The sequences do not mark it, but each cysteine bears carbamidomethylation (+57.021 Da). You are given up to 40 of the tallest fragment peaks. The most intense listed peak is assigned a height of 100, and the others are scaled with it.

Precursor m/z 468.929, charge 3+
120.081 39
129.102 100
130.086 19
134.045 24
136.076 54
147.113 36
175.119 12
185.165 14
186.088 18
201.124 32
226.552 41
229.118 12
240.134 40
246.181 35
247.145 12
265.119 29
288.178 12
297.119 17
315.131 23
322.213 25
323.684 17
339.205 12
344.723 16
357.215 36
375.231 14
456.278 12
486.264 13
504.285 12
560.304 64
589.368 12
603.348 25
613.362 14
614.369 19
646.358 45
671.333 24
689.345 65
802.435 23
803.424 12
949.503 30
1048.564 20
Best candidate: VEKVFIEGQEVK, probability 0.99
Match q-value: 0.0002; Protein match: Amidohydrolase (CBS1_09760, A0ABX5QU55)
Peak identities: immonium F (120.081), y1-H2O+ (129.102), y1-NH3+ (130.086), y1+ (147.113), internal-GQ (186.088), a2+ (201.124), b2+ (229.118), y2+ (246.181), internal-VF (247.145), internal-EGQ-H2O (297.119), internal-EGQ (315.131), b3-H2O+ (339.205), b3+ (357.215), b4+ (456.278), y4-NH3+ (486.264), internal-EKVF (504.285), y5+ (560.304), b5+ (603.348), y6-H2O+ (671.333), y6+ (689.345), y7+ (802.435), y8+ (949.503), y9+ (1048.564)

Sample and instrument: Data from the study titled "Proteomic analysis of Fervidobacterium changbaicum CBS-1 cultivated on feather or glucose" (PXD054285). Origin (species): Fervidobacterium changbaicum. Experimental condition: strain: CBS-1; genome: CP026721. Peptides were generated by digestion with trypsin. Instrument | Orbitrap Exploris 480.